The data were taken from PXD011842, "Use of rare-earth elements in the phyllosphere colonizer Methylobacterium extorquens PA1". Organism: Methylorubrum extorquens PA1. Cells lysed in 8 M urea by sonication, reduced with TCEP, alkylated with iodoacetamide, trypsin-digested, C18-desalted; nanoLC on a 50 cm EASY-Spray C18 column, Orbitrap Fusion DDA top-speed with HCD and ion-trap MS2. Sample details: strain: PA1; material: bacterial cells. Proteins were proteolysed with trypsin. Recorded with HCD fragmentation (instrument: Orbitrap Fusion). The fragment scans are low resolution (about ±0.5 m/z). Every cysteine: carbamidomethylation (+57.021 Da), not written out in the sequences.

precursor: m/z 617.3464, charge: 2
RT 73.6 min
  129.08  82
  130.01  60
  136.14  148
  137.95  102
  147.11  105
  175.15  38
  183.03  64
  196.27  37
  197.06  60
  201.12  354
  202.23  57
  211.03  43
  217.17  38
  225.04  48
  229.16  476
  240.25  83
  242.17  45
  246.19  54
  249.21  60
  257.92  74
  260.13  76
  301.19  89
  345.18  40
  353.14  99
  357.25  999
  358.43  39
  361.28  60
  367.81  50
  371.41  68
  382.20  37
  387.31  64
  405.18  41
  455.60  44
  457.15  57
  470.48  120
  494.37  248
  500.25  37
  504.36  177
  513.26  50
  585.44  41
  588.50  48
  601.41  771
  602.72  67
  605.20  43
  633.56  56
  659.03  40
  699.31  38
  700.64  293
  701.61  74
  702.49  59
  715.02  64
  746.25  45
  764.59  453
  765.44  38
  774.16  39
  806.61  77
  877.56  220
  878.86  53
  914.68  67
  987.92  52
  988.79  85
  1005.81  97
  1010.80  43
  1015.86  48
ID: VEQLYPFPLK
Certainty: 99%
Modified residues: none
Chemical formula: C61H92N12O15
Calculated monoisotopic mass: 1232.6805 Da
Precursor mass error: -1.8 ppm
Intensity explained: 58%
Backbone bonds with an ion: 7 of 9
Precursor neutral mass: 1232.678 Da
Ion assignments:
- y_1-H2O, 129.08
- imm. Y, 136.14
- y_1, 147.11
- a_2, 201.12
- b_2, 229.16
- y_2-H2O, 242.17
- y_2, 260.13
- y_5 2+, 301.19
- y_3 or b_3, 357.25
- b_4, 470.48
- y_4, 504.36
- y_5, 601.41
- y_6, 764.59
- y_6 13C, 765.44
- y_7, 877.56
- y_8, 1005.81